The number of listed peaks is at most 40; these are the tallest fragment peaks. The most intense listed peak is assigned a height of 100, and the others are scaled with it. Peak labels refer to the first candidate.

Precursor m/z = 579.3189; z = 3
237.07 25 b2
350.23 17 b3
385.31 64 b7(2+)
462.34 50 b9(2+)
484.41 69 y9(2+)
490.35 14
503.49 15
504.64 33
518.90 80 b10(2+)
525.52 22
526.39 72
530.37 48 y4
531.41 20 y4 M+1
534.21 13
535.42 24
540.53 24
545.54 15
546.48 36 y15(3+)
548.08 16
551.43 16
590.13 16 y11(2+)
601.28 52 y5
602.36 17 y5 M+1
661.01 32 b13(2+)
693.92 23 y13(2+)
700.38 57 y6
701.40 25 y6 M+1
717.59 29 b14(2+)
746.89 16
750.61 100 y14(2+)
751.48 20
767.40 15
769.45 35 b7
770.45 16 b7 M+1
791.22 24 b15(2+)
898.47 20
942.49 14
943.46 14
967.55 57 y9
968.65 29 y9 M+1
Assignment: VHLAHPNPGLVANLFH
Est. probability: 99%
Other candidates: none close
Formula: C81H122N24O19
Calculated mass: 1734.9318 Da
Bonds covered: 12 of 15
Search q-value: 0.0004
Source protein: Uridine phosphorylase (deoD, Q601A5)
Measured neutral mass: 1734.935 Da
Termini: one end was not made by the enzyme
Order not shown by the fragments: A4-H5, P6-N7, P8-G9

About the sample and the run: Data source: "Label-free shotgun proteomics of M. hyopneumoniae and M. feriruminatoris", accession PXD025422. The study covers Mesomycoplasma hyopneumoniae 232 and Mycoplasma feriruminatoris. Sample details: strain: 232; material: cells; medium: Hayflick medium without glucose with 0.5% sodium pyruvate; time: 48 h growth. Proteins were digested with trypsin. Run on LTQ Orbitrap Velos, fragmented with CID. Fragments were measured at unit resolution, so match them within 0.5 m/z.